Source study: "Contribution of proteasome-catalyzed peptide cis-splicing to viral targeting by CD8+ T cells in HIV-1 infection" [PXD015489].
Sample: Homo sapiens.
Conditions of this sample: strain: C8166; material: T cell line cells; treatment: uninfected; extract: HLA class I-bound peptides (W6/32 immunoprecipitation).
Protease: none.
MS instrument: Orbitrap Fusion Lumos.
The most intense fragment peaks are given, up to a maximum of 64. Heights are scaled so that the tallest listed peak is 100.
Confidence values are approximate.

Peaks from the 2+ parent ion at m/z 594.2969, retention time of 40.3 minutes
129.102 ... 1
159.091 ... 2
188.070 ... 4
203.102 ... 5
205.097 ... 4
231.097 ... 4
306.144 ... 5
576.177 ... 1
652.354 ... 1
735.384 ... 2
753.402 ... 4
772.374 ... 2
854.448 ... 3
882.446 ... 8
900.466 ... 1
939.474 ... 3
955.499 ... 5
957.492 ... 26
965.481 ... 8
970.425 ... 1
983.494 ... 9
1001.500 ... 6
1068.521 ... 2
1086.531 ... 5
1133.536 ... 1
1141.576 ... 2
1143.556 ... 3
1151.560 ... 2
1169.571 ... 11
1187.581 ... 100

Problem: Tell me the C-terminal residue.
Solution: Residue: tryptophan (W).

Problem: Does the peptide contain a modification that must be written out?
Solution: No modification to report.

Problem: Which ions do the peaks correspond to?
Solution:
205.10	y1 +W
306.14	y2 +T
772.37	y5 +RYF
900.47	y6 +K
957.49	y7 +G
1086.53	y8 +E
231.10	b2 +TE
735.38	b6
882.45	b7 +F
983.49	b8 +T
939.47	y7-H2O
1068.52	y8-H2O
965.48	b8-H2O
203.10	a2
854.45	a7
955.50	a8
1187.58	precursor
159.09	imm. W

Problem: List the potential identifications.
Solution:
1) TEGKRYFTW, 99%

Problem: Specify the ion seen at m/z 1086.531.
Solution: m/z 1086.531 is labelled y8, which refers to the last 8 residues (EGKRYFTW), charge 1+.